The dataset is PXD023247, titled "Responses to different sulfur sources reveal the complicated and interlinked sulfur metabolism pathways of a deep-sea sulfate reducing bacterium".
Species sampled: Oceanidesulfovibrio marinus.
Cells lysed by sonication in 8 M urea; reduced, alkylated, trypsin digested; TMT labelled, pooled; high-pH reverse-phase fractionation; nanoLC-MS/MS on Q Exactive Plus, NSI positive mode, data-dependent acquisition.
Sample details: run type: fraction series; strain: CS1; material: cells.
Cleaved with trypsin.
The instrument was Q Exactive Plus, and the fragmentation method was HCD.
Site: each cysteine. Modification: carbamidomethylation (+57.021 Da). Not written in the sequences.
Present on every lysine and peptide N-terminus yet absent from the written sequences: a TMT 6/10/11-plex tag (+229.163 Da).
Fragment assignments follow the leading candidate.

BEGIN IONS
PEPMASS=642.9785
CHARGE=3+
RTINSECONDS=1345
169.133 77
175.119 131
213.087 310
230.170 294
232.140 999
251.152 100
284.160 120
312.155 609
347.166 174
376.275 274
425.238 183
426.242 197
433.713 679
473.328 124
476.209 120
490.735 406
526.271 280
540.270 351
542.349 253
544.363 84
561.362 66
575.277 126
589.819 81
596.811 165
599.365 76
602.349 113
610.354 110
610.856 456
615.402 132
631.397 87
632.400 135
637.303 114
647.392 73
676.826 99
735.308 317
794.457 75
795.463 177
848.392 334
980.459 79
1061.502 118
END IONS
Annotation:
| m/z | ion |
|---|---|
| 175.12 | y1 |
| 230.17 | cleaved tag |
| 232.14 | y2 |
| 251.15 | b2²⁺ |
| 347.17 | y3 |
| 433.71 | b5²⁺ |
| 476.21 | y4 |
| 490.74 | b6²⁺ |
| 540.27 | b7²⁺ |
| 575.28 | y5 |
| 596.81 | b8²⁺ |
| 637.30 | prec-NH3³⁺ |
| 676.83 | b9²⁺ |
| 735.31 | y6 |
| 848.39 | y7 |
| 980.46 | b6 |
| 1061.50 | y9 |
Suggested sequence: RDSYDNVICVEN[Deamidated]GR
Estimated confidence: near certain, 99%
Formula: C76[13C]4H128N23[15N]O29S
Calculated mass: 1925.9104 Da
Error: +1.7 ppm
Matched intensity: 53%
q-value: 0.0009
Order taken from the database: R1-D2, S3-D5